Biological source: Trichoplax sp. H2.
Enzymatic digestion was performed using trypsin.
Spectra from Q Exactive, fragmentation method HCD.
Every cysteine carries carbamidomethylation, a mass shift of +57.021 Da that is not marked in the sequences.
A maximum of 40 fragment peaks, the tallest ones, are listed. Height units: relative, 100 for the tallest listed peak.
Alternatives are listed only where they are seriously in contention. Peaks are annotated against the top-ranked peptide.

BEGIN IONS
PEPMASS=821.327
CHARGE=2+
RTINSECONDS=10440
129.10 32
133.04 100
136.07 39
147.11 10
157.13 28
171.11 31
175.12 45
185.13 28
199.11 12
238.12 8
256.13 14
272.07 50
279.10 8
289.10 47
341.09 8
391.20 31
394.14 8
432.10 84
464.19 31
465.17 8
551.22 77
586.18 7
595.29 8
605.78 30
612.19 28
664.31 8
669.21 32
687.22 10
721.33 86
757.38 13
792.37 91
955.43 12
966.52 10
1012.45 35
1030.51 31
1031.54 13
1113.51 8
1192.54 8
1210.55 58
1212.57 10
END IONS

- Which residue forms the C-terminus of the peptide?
  Arginine (R)

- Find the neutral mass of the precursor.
  First m/z − 1.00728, then × 2: 1640.639 Da.

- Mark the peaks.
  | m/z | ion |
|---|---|
| 175.12 | y1 +R |
| 464.19 | y3 +CE |
| 551.22 | y4 +S |
| 664.31 | y5 +L |
| 721.33 | y6 +G |
| 792.37 | y7 +A |
| 955.43 | y8 +Y |
| 1012.45 | y9 +G |
| 1210.55 | y11 +PT |
| 605.78 | y11^2 |
| 272.07 | b2 +CQ(-nh3) |
| 432.10 | b3 +C |
| 687.22 | b6 +PTG |
| 1192.54 | y11-18 |
| 612.19 | b5-18 |
| 669.21 | b6-18 |
| 133.04 | a1 |
| 171.11 | int GL |
| 199.11 | int PT |
| 238.12 | int PTG-18 |
| 256.13 | int PTG |
| 136.07 | immonium Y |

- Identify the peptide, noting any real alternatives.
  CQ(-nh3)CPTGYAGLSCER
Assignment confidence: strong

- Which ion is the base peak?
  Peak at m/z 133.04, assigned a1: the first residue (C), charge 1+, minus CO.

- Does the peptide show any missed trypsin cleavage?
  Missed sites: 0.